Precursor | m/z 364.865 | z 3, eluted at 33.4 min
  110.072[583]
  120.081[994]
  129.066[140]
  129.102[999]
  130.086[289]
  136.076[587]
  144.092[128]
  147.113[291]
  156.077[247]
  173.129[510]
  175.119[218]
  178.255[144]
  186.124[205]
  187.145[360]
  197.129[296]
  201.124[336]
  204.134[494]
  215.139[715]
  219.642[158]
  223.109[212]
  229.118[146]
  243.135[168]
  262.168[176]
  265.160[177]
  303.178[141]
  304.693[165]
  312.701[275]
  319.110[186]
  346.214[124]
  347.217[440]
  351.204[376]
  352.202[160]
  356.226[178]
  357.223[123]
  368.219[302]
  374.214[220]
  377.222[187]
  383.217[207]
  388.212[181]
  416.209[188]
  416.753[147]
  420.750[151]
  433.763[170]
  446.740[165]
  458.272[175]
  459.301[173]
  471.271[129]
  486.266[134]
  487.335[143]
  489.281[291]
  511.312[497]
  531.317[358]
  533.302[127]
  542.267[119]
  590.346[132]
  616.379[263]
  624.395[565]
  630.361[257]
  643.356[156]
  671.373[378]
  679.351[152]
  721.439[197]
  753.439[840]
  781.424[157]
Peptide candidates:
- SIREAGGAFGK - almost certain, 99%
Modified residues: none
Molecular formula: C47H77N15O15
Share of listed intensity explained: 28%
Backbone bonds with an ion: 6 of 10
From protein: ATPase inhibitor, mitochondrial (ATP5IF1, Q9UII2)
Position in protein: 39-49
Protein's organism: Homo sapiens
Precursor neutral mass: 1091.573 Da
Identified fragments: 129.102: y1-H2O | 120.081: Imm-F | 173.129: a2 | 204.134: y2 | 351.204: y3 | 201.124: b2 | 147.113: y1 | 130.086: y1-NH3 | 186.124: y2-H2O | 458.272: a4 | 446.740: y9²⁺ | 486.266: b4 | 357.223: b3

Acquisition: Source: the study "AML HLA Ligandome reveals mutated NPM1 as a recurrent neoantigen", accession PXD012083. The sample derives from Homo sapiens. Which protease was used? None; the peptides were measured undigested. Spectra were acquired by HCD fragmentation.